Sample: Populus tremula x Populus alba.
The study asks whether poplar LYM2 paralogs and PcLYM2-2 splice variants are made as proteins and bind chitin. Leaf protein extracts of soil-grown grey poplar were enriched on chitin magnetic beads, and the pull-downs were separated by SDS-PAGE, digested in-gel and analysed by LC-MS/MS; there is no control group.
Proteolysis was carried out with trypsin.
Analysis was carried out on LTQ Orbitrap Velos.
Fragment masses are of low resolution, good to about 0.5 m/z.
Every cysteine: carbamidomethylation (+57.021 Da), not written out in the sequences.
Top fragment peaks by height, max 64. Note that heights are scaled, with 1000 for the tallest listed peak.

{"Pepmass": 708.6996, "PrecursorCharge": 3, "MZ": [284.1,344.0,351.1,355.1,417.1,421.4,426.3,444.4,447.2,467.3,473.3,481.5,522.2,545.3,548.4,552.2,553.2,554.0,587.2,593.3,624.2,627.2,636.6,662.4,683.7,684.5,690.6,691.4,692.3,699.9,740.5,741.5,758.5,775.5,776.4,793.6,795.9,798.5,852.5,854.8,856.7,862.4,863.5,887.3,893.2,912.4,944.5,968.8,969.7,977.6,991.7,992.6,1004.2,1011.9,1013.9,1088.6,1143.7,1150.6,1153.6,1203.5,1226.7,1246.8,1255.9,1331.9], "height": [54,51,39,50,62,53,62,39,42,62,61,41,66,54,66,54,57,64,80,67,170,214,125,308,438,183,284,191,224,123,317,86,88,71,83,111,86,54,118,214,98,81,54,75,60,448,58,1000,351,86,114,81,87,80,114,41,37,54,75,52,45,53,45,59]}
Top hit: TSLDDLLGGFKDSINTSVNK
Match confidence: 99%
Modified residues: none; Theoretical neutral mass: 2123.0746 Da; Cleavages seen: 12 of 19; Precursor neutral mass: 2123.077 Da
Annotation: 447.2 -> y(4); 548.4 -> y(5) +T; 662.4 -> y(6) +N; 775.5 -> y(7) +I; 862.4 -> y(8) +S; 977.6 -> y(9) +D; 683.7 -> y(13) 2+; 740.5 -> y(14) 2+ +L; 854.8 -> y(16) 2+ +DL; 912.4 -> y(17) 2+ +D; 968.8 -> y(18) 2+ +L; 1011.9 -> y(19) 2+ +S; 758.5 -> b(7); 1088.6 -> y(10)-NH3; 627.2 -> y(11) 2+ or b(6)-H2O; 863.5 -> y(8) 13C